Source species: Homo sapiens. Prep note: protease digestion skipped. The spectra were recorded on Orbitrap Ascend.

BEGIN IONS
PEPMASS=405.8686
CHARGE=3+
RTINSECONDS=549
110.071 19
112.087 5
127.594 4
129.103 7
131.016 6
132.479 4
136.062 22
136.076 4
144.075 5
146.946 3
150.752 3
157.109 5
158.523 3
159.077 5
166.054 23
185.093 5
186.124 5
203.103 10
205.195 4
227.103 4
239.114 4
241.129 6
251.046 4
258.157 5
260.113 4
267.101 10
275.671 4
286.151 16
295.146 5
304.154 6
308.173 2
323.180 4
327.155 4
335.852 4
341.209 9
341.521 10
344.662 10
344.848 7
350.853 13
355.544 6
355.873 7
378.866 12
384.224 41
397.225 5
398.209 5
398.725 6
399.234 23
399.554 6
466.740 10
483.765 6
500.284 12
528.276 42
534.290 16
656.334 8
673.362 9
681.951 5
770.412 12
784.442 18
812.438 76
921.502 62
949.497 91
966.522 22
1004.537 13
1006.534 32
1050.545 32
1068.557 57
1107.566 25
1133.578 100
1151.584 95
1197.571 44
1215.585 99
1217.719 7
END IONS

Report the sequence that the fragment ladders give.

At charge 3+, a precursor m/z of 405.8686 gives a neutral mass of 1214.584 Da.

From a start of one proton (1.007), the b ions read from the N-terminal end:
b2 286.151: +285.144 = perhaps E + R, or V + W (order unknown)
b3 399.234: +113.083 = L/I
b4 528.276: +129.042 = E
b5 656.334: +128.058 = Q
b6 812.438: +156.104 = R
b7 949.497: +137.059 = H
b8 1050.545: +101.048 = T
From the last b ion to the whole peptide (MH+, less water): 147.04 = M(+15.99)

From these steps alone: {285.144}LEQRHTM(+15.99). Leu and Ile weigh the same, so both are written L.

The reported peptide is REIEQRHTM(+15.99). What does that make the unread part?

The gap of 285.144 is RE, calculated 285.144.
The whole peptide comes to 1214.583 Da, against 1214.584 measured.

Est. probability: 99%
What each peak is:
110.071 immonium H
112.087 immonium R-NH3
166.054 y1
203.103 y2-CH4SO
258.157 a2
267.101 y2
286.151 b2
344.662 y5++
398.209 b6-NH3++
399.234 b3
466.740 b7-NH3++
500.284 a4
528.276 b4
656.334 b5
784.442 a6
812.438 b6
921.502 a7
949.497 b7
1050.545 b8
1215.585 precursor